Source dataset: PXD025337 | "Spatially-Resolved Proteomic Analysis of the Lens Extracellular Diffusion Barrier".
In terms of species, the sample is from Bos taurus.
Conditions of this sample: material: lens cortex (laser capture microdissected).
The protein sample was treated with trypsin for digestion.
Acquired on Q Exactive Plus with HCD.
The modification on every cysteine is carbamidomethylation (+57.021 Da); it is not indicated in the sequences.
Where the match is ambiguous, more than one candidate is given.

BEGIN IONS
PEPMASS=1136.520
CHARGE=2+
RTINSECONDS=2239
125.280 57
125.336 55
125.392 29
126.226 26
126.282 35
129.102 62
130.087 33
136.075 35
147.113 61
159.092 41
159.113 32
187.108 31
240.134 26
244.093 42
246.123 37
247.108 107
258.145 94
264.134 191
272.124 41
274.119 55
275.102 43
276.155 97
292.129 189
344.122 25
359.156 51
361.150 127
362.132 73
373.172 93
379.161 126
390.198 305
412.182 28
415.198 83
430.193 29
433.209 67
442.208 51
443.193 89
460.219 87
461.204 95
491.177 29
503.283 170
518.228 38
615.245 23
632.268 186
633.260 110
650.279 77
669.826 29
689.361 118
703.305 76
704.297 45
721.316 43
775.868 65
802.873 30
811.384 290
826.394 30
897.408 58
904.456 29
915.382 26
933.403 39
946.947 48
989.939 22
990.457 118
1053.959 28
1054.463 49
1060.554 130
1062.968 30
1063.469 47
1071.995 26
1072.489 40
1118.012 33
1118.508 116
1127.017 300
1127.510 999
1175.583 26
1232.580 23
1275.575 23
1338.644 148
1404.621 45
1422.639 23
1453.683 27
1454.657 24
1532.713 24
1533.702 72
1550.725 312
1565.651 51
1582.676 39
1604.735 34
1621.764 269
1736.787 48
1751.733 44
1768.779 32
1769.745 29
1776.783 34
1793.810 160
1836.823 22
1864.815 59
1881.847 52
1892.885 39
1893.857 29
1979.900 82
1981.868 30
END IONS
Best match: QYSVGDAPDYDRSQWLNEK via the M+1 peak, 0.90
Mods: none; Molecular formula: C99H143N27O35; Explained intensity: 83%; Neutral mass: 2271.025 Da (M+1 peak)
What each peak is: 147.113 (y1), 276.155 (y2), 390.198 (y3), 503.283 (y4), 689.361 (y5), 904.456 (y7), 1060.554 (y8), 1175.583 (y9), 1338.644 (y10), 669.826 (y10^2+), 1453.683 (y11), 1550.725 (y12), 775.868 (y12^2+), 1621.764 (y13), 811.384 (y13^2+), 1736.787 (y14), 1793.810 (y15), 897.408 (y15^2+), 1892.885 (y16), 946.947 (y16^2+), 1979.900 (y17), 990.457 (y17^2+), 1071.995 (y18^2+), 292.129 (b2), 379.161 (b3), 650.279 (b6), 721.316 (b7), 933.403 (b9), 1582.676 (b14), 1881.847 (b16), 1062.968 (b18^2+), 129.102 (y1-H2O), 130.087 (y1-NH3), 258.145 (y2-H2O), 373.172 (y3-NH3), 1532.713 (y12-H2O), 1533.702 (y12-NH3), 1604.735 (y13-NH3), 802.873 (y13-NH3^2+), 1776.783 (y15-NH3), 1063.469 (y18-NH3^2+), 274.119 (b2-H2O), 275.102 (b2-NH3), 361.150 (b3-H2O), 362.132 (b3-NH3), 460.219 (b4-H2O), 461.204 (b4-NH3), 518.228 (b5-NH3), 632.268 (b6-H2O), 703.305 (b7-H2O), 915.382 (b9-H2O), 1565.651 (b14-NH3), 1751.733 (b15-NH3), 1864.815 (b16-NH3), 989.939 (b17-NH3^2+), 1053.959 (b18-H2O^2+), 1054.463 (b18-NH3^2+), 264.134 (a2), 1127.017 (prec-H2O^2+), 1127.510 (prec-NH3^2+), 159.113 (internal SV-CO), 187.108 (internal SV), 244.093 (internal NE), 272.124 (internal VGD), 359.156 (internal SVGD), 491.177 (internal PDYD), 136.075 (immonium Y), 159.092 (immonium W), 1072.489 (y18^2+ 13C)